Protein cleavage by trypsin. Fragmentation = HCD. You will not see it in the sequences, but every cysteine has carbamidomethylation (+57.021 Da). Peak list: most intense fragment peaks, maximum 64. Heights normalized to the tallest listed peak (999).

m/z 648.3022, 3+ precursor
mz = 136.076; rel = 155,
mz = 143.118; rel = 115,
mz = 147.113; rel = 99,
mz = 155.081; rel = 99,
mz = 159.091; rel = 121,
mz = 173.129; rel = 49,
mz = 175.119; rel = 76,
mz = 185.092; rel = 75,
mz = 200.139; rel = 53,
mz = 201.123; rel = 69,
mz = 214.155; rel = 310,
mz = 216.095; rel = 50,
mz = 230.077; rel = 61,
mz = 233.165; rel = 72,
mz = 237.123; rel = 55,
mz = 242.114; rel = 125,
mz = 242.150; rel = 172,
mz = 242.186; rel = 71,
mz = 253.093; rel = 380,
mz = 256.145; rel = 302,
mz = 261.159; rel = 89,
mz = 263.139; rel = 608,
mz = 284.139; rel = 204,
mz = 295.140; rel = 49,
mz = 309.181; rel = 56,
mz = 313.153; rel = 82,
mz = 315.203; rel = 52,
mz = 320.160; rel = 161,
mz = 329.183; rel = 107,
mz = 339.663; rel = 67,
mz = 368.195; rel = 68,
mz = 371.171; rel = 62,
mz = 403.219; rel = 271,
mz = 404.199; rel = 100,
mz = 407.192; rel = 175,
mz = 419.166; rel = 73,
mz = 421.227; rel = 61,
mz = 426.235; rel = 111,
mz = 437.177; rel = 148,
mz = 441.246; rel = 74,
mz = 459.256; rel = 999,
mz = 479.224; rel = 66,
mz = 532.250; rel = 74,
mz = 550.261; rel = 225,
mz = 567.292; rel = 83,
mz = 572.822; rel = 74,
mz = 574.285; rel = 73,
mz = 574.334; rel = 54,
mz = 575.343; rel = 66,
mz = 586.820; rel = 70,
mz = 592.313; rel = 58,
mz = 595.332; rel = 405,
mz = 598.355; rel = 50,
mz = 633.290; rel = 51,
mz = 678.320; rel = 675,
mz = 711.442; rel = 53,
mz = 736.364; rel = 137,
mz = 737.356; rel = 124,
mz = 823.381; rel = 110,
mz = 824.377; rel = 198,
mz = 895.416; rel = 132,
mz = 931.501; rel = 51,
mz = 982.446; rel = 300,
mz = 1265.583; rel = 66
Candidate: HDPSLQPWSASYDPGSAK
ID confidence: confident, 99%
Alternatives: none in contention
Modified residues: none
Molecular formula: C86H123N23O29
Theoretical neutral mass: 1941.8857 Da
Intensity explained: 61%
Backbone bonds with an ion: 10 of 17
Residues whose order the peaks leave open: H1-D2, P3-S4, P7-W8, S11-Y12, P14-A17
Annotated peaks:
m/z 136.076: immonium Y
m/z 147.113: y1
m/z 155.081: internal PG
m/z 159.091: immonium W
m/z 185.092: internal PS
m/z 200.139: y2-H2O
m/z 201.123: y2-NH3
m/z 214.155: internal LQ-CO
m/z 216.095: internal GSA
m/z 242.114: internal PGS
m/z 242.150: internal LQ
m/z 253.093: b2
m/z 256.145: internal PW-CO
m/z 284.139: internal PW
m/z 313.153: internal PGSA
m/z 329.183: internal SLQ
m/z 339.663: b6 2+
m/z 371.171: internal PWS
m/z 419.166: b4-H2O
m/z 426.235: internal PSLQ
m/z 437.177: b4
m/z 441.246: y5-H2O
m/z 459.256: y5
m/z 532.250: b5-H2O
m/z 550.261: b5
m/z 574.285: y6
m/z 633.290: y12 2+
m/z 678.320: b6
m/z 824.377: y8
m/z 895.416: y9
m/z 982.446: y10
m/z 1265.583: y12